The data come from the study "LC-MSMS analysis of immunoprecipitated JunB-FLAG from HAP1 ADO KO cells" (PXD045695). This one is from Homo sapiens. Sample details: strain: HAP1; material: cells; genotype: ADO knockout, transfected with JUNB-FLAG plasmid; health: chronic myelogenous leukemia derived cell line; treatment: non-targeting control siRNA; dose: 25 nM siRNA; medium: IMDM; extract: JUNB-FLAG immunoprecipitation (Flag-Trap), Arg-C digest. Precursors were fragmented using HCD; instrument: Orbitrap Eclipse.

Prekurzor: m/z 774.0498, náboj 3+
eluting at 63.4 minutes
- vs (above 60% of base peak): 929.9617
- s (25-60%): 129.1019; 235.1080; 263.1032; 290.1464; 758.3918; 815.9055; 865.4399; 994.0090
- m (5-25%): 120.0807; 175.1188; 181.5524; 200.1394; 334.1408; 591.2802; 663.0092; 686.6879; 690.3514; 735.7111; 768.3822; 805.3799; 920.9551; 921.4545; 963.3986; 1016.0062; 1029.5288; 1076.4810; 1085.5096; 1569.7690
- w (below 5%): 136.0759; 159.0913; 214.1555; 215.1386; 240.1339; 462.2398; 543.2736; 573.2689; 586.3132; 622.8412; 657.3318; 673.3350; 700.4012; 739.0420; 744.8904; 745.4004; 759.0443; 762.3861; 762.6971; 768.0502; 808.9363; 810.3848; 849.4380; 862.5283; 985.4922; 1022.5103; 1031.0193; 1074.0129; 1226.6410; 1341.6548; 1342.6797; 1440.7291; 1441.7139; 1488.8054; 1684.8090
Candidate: DFAKEVDGLLRIGAVNC(cam)GDDR
ID confidence: 99%
Other possibilities: none found
Elemental formula: C97H158N30O34S
Calculated mass: 2319.1277 Da
Precursor error: -0.1 ppm
Intensity explained: 67%
Bonds covered: 12 of 20
Protein match: DnaJ homolog subfamily C member 10 (DNAJC10, Q8IXB1)
Residues: 170-190
Measured neutral mass: 2319.128 Da
Stretches of unproven order: G8-L9, L10-R11, G13-D19
Explained peaks: imm. F (120.0807), y1 (175.1188), internal AK (200.1394), a2 (235.1080), b2 (263.1032), y2 (290.1464), b3 (334.1408), b4 (462.2398), b5-18 (573.2689), b5 (591.2802), b11^2 (622.8412), y18^3 (663.0092), y12^2 (673.3350), y19^3 (686.6879), b6 (690.3514), y20^3 (735.7111), y14^2 (758.3918), p-18^3 (768.0502), p-17^3 (768.3822), b7 (805.3799), y15^2 (815.9055), y16^2 (865.4399), y9 (963.3986), y18-17^2 (985.4922), y18^2 (994.0090), b19^2 (1016.0062), y19^2 (1029.5288), y10 (1076.4810), b11-18 (1226.6410), y13-18 (1440.7291), y13-17 (1441.7139)